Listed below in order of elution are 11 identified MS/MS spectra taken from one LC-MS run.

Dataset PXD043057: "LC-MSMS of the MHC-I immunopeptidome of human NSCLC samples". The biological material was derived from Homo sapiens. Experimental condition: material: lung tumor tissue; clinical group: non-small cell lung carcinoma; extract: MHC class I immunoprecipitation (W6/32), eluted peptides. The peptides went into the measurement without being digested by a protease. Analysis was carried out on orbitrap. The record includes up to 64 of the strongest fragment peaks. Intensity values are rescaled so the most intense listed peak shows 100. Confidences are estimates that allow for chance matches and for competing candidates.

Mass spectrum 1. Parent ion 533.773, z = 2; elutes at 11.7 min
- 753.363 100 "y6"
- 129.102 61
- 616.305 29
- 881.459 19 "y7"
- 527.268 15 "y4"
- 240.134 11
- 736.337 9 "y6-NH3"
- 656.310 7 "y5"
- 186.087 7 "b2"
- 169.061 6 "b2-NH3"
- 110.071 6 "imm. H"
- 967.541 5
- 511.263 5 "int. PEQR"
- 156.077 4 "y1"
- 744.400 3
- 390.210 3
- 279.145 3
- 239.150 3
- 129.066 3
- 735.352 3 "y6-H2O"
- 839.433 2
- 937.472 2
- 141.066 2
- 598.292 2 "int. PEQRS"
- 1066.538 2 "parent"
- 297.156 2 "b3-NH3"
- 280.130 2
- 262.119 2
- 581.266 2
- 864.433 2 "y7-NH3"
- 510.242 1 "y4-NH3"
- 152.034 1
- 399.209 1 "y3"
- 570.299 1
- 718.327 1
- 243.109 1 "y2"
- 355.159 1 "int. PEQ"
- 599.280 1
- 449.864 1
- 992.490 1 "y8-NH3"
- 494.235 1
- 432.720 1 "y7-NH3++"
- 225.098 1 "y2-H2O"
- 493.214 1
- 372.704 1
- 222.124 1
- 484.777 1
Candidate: GQKPEQRSH
Estimated probability: 0.99
Close rivals: none
Modified residues: none
Explained intensity: 58%
Bond coverage: 7 of 8
Protein's organism: Homo sapiens

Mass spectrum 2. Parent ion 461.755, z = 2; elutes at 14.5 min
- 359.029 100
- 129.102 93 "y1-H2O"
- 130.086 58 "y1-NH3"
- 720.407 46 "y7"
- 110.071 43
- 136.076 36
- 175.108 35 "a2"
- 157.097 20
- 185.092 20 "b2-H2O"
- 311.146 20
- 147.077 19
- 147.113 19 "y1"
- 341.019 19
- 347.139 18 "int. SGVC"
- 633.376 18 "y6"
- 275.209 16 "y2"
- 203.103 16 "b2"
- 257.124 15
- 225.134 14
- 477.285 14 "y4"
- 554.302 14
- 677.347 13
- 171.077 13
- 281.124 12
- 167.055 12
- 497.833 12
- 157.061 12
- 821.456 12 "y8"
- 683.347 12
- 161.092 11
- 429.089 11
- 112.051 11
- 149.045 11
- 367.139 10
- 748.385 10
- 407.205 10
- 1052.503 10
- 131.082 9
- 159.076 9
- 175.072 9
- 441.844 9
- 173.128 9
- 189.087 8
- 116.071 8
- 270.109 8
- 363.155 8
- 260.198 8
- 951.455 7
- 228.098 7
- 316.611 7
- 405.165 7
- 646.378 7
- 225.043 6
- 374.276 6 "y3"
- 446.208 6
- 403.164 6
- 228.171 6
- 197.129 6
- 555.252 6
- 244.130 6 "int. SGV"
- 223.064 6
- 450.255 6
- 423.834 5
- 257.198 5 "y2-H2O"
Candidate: TTSGVCVKK
Estimated probability: 0.99
Close rivals: none
Modified residues: none
Explained intensity: 37%
Bond coverage: 7 of 8
Protein's organism: Homo sapiens

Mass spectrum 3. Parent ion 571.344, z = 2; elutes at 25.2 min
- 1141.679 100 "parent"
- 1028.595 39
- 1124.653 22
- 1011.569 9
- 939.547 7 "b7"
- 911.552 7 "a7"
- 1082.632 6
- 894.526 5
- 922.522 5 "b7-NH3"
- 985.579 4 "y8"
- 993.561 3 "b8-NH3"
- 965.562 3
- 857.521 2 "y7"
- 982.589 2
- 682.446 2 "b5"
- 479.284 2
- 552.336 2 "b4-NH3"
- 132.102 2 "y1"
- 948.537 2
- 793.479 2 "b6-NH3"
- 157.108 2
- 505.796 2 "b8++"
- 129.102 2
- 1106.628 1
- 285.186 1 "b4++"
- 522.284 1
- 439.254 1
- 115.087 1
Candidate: RQKRLQEAL
Estimated probability: 0.90
Close rivals: none
Modified residues: none
Explained intensity: 58%
Bond coverage: 6 of 8
Protein's organism: Homo sapiens

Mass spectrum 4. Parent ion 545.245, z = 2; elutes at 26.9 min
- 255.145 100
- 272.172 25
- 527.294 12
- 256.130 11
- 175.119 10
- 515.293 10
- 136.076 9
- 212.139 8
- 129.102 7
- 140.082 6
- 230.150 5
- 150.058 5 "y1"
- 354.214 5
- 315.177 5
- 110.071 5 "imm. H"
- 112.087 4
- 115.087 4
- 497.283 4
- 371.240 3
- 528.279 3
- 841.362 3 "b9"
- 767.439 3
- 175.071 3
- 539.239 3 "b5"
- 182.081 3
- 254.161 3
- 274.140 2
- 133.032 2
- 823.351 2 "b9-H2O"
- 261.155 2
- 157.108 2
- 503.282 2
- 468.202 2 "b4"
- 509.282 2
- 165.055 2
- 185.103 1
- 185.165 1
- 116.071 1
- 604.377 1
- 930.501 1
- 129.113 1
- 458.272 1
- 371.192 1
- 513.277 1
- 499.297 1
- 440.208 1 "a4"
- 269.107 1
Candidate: AQMHASGTGVM
Estimated probability: 0.90
Close rivals: none
Modified residues: none
Explained intensity: 7%
Bond coverage: 4 of 10
Protein's organism: Homo sapiens

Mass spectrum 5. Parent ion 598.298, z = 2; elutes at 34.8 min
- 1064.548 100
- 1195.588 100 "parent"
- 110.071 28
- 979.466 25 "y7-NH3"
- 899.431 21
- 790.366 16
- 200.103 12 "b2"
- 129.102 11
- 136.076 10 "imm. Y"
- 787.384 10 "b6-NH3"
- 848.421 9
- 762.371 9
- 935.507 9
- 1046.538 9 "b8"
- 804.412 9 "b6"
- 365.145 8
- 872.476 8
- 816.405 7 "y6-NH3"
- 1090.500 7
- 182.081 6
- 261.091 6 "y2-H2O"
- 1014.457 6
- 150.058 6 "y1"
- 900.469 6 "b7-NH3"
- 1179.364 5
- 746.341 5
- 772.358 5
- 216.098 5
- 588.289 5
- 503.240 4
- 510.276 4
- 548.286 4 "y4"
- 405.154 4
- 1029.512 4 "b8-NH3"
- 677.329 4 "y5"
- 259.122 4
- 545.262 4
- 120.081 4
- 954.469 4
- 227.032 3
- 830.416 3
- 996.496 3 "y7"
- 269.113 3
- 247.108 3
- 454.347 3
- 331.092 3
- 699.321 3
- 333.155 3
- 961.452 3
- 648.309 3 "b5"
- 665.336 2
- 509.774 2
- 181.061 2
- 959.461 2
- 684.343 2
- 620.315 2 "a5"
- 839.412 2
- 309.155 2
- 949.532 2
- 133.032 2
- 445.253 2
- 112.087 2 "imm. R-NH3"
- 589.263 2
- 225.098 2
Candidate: AQYRERLEM
Estimated probability: 0.99
Close rivals: none
Modified residues: none
Explained intensity: 39%
Bond coverage: 5 of 8
Protein's organism: Homo sapiens

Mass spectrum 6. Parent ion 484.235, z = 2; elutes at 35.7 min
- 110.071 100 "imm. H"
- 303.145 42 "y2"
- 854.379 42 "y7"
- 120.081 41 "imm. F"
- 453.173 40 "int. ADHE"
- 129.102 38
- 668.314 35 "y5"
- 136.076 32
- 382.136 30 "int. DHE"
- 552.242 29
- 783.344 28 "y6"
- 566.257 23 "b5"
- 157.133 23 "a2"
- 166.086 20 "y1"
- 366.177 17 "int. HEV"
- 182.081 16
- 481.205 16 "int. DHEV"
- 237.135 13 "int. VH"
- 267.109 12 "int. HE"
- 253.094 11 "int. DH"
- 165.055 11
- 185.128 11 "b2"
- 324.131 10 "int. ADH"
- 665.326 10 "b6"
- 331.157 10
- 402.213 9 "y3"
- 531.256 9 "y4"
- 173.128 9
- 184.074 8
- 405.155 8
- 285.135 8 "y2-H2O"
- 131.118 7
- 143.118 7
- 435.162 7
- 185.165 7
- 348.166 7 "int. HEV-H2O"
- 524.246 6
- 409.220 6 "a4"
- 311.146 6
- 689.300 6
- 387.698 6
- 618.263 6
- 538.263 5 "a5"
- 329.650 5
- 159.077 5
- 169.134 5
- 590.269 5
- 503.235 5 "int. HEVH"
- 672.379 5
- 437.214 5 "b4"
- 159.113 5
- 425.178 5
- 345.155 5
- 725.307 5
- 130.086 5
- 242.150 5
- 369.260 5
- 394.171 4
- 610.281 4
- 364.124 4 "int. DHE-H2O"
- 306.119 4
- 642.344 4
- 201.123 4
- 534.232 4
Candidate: IADHEVHF
Estimated probability: 0.98
Close rivals: none
Modified residues: none
Explained intensity: 66%
Bond coverage: 7 of 7
Protein's organism: Homo sapiens

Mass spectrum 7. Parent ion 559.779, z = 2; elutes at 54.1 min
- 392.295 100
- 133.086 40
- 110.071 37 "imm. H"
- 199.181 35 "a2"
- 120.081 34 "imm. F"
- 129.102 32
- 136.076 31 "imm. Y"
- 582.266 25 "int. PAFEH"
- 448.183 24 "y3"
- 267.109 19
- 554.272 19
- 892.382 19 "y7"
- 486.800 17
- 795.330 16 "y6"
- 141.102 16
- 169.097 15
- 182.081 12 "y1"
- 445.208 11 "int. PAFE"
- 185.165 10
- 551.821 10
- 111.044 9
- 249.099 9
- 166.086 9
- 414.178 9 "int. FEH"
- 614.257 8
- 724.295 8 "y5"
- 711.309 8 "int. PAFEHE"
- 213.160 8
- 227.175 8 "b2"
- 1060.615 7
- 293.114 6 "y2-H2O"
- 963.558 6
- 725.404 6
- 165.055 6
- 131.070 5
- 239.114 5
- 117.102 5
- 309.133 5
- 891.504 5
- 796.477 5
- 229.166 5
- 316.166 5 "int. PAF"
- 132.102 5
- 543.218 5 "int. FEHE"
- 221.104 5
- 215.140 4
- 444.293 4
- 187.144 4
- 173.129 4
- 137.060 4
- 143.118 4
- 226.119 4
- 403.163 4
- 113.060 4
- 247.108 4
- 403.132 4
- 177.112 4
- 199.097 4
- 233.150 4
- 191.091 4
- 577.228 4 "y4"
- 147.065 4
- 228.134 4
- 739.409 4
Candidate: ILPAFEHEY
Estimated probability: 0.99
Close rivals: none
Modified residues: none
Explained intensity: 39%
Bond coverage: 6 of 8
Protein's organism: Homo sapiens

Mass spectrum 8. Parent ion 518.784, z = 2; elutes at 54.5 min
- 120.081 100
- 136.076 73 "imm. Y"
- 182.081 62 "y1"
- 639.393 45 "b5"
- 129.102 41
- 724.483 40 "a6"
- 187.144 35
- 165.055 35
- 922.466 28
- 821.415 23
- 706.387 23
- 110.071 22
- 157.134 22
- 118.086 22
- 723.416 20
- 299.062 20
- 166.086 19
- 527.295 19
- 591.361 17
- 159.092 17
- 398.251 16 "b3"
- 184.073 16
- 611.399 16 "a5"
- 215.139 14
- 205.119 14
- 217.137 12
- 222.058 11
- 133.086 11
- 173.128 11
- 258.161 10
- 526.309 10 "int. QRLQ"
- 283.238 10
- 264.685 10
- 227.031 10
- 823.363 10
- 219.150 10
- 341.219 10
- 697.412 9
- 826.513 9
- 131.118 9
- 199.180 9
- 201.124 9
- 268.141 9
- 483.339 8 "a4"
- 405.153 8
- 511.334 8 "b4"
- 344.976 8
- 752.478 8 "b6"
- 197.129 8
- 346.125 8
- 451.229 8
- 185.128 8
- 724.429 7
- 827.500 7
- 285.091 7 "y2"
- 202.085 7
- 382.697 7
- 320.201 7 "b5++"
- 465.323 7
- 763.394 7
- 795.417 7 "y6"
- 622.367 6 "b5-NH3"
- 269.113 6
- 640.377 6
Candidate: IQRLQLCY
Estimated probability: 0.99
Close rivals: none
Modified residues: none
Explained intensity: 29%
Bond coverage: 6 of 7
Protein's organism: Homo sapiens

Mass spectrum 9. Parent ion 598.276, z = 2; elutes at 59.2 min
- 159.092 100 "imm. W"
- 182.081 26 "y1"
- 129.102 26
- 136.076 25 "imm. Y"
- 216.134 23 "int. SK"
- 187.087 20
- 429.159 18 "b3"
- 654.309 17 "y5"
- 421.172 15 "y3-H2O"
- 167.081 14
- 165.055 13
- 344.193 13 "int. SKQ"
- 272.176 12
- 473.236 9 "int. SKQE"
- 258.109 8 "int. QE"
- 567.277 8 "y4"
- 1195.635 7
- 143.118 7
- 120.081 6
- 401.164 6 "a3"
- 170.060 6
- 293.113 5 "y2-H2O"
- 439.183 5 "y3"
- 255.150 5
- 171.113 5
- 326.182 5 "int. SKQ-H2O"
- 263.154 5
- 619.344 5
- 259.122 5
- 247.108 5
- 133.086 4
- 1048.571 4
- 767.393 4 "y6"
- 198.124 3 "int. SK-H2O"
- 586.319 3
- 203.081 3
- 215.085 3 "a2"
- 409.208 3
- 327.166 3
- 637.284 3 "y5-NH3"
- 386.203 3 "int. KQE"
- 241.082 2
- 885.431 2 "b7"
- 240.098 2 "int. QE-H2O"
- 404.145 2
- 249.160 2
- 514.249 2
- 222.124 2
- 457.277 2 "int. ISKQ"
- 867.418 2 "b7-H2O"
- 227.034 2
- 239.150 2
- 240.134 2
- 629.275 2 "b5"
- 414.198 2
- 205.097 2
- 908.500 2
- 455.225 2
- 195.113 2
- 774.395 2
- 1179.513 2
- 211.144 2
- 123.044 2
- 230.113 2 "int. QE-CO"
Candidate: (pyro)-QMWISKQEY
Estimated probability: 0.99
Close rivals: none
Modified residues: cyclisation to pyroglutamate on the N-terminus
Explained intensity: 61%
Bond coverage: 6 of 8

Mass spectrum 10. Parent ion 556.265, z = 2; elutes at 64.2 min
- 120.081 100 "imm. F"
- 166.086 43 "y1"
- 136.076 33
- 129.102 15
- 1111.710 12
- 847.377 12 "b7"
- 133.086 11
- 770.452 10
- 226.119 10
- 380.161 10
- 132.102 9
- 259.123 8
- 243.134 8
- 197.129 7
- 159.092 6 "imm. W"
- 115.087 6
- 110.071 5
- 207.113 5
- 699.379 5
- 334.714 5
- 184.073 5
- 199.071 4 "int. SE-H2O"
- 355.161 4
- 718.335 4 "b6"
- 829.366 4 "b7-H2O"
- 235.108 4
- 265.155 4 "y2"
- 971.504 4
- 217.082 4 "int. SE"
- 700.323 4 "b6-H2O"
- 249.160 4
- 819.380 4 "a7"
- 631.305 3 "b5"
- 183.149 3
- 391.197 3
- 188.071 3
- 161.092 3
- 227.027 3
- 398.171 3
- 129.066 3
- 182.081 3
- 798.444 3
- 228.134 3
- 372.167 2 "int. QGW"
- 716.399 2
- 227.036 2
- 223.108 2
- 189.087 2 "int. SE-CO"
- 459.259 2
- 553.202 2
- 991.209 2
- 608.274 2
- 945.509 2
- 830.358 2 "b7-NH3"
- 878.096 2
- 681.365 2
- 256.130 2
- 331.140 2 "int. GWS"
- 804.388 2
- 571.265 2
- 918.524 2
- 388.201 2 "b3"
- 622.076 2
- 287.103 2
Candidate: KMQGWSEVF
Estimated probability: 0.99
Close rivals: none
Modified residues: none
Explained intensity: 46%
Bond coverage: 5 of 8
Protein's organism: Homo sapiens

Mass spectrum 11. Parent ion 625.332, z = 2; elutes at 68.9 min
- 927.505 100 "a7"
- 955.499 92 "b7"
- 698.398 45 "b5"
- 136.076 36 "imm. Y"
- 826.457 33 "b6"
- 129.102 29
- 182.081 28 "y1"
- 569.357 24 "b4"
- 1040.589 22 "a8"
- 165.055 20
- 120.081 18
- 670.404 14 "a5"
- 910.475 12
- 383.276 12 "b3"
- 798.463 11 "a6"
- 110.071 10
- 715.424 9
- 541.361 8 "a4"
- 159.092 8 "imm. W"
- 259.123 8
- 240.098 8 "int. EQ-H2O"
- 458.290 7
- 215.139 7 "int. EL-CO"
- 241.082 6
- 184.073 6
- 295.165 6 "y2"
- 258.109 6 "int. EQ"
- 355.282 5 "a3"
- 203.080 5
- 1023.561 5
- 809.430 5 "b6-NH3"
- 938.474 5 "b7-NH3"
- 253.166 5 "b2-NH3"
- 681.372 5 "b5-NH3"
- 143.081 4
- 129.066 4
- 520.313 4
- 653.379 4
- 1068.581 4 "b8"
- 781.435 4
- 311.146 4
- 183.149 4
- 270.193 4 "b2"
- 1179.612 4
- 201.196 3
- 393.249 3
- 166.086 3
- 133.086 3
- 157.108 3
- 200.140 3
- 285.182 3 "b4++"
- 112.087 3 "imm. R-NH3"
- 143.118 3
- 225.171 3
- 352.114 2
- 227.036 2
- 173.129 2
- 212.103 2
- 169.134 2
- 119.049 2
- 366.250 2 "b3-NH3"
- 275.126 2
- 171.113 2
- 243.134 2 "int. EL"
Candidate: RLLWEQELY
Estimated probability: 0.99
Close rivals: none
Modified residues: none
Explained intensity: 70%
Bond coverage: 7 of 8
Protein's organism: Homo sapiens